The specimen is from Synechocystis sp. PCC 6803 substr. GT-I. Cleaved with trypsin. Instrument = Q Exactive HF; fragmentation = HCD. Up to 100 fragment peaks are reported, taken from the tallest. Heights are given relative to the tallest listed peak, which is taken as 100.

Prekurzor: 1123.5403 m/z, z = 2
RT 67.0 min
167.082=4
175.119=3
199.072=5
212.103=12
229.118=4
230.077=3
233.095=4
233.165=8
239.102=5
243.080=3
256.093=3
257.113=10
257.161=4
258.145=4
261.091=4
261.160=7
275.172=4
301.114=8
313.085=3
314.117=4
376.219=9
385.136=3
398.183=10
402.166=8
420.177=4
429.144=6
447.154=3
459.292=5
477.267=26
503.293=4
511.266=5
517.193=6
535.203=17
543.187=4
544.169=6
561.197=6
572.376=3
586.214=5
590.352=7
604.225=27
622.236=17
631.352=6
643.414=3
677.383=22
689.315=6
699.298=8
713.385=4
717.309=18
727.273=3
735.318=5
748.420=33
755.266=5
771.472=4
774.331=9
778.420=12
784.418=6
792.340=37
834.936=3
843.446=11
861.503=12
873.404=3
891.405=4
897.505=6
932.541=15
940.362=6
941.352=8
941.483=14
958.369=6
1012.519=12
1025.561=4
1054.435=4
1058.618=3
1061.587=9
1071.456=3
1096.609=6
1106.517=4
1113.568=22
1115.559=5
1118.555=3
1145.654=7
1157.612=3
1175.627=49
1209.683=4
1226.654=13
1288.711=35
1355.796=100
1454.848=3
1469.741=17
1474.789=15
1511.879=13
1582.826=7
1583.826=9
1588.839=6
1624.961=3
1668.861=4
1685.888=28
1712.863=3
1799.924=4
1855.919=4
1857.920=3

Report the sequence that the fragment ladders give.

The precursor at m/z 1123.5403 with charge 2+ has a neutral mass of 2245.066 Da.

Series: y; read from: C-terminus; start: water plus a proton (19.018):
y2 275.172: +256.154 = possibly K + Q
y3 376.219: +101.047 = T
y4 477.267: +101.048 = T
y5 590.352: +113.085 = L/I
y6 677.383: +87.031 = S
y7 748.420: +71.037 = A
y8 861.503: +113.083 = L/I
y9 932.541: +71.038 = A
y10 1061.587: +129.046 = E
y11 1175.627: +114.040 = N
y12 1288.711: +113.084 = L/I
y13 1474.789: +186.078 = W
y14 1588.839: +114.050 = N
y15 1685.888: +97.049 = P
y16 1799.924: +114.036 = N
Whole peptide (MH+) minus the last y ion: 446.15 = a stretch of undetermined residues

b series read N-terminus first; origin at a proton (1.007):
b2 261.091: +260.084 = possibly E + M
b(n) 447.154: +186.063 = possibly W, or A + D, or E + G
b(n) 561.197: +114.043 = N
b(n) 958.369: +397.172 = a stretch of undetermined residues
b(n) 1071.456: +113.087 = L/I

What the steps support is <260.084><186.063>NPNWLNEALASLTT<256.154>; they leave the rest open. Mass does not tell L from I, so L stands for either.

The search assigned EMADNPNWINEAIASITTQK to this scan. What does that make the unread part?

EM accounts for the 260.084 gap (calc. 260.083).
AD accounts for the 186.063 gap (calc. 186.064).
QK accounts for the 256.154 gap (calc. 256.154).
Total: 2245.068 Da calculated, 2245.066 Da from the precursor.

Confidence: confident, 99%
What each peak is:
233.095: a2
243.080: b2-H2O
257.161: y2-H2O
258.145: y2-NH3
261.091: b2
275.172: y2
301.114: internal ADN
314.117: b3-H2O
376.219: y3
398.183: internal PNW
429.144: b4-H2O
447.154: b4
477.267: y4
511.266: internal PNWI
543.187: b5-H2O
544.169: b5-NH3
561.197: b5
590.352: y5
677.383: y6
748.420: y7
755.266: b7-NH3
834.936: y15-NH3²⁺
843.446: y15²⁺
861.503: y8
932.541: y9
940.362: b8-H2O
941.352: b8-NH3
958.369: b8
1054.435: b9-NH3
1061.587: y10
1071.456: b9
1157.612: y11-H2O
1175.627: y11
1288.711: y12
1474.789: y13
1588.839: y14
1668.861: y15-NH3
1685.888: y15
1799.924: y16
Another precursor seems to contribute: FLEGSELNELTAYFQSGALR/2 at m/z 1123.06, with y1 175.119, b2 261.160, y5 503.293, y6 631.352, y7 778.420, y8 941.483, y9 1012.519, y10 1113.568, y11 1226.654, y13 1469.741, y14 1582.826, y17 1855.919